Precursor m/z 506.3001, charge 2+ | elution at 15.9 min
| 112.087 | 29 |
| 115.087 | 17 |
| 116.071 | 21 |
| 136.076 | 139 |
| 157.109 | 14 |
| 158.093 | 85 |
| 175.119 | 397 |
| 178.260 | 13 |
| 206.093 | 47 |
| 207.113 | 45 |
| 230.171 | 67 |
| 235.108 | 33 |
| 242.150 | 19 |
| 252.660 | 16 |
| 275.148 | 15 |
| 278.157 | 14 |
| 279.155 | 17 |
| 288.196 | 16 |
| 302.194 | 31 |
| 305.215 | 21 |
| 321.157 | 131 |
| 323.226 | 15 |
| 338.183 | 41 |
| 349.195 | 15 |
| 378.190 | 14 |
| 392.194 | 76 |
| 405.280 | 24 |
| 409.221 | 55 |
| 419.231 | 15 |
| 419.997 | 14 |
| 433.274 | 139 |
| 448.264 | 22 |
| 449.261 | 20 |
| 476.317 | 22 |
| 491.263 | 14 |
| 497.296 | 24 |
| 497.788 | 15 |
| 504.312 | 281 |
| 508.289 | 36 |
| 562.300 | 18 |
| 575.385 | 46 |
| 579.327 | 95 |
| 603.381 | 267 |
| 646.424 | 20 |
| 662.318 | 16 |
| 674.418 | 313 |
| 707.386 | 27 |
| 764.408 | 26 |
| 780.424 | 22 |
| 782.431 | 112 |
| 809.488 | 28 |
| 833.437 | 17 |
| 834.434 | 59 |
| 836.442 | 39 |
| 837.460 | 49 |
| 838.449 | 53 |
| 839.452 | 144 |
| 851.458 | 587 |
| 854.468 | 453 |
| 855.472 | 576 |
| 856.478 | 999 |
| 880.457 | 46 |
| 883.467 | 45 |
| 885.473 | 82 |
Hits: {"[+304.2071]-GGLAAYR": "65%", "other": "35%"}
Observed mass: 1010.586 Da
Fragment ions:
112.09,imm R-NH3
136.08,imm Y
157.11,y_1-H2O
158.09,y_1-NH3
175.12,y_1
242.15,internal GLA
305.22,cleaved tag
321.16,y_2-NH3
338.18,y_2
392.19,y_3-NH3
409.22,y_3
419.23,internal LAAY
497.30,parent-H2O++
497.79,parent-NH3++
575.39,a_4
603.38,b_4
646.42,a_5
674.42,b_5

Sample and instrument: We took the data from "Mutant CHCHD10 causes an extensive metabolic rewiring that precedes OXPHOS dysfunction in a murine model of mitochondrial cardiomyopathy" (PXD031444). Sampled organism(s): Mus musculus. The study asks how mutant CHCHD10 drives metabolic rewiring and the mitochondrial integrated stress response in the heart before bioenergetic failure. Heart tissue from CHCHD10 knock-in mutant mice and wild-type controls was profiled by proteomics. The digesting enzyme was trypsin. MS instrument: Orbitrap Fusion Lumos | fragmentation: HCD.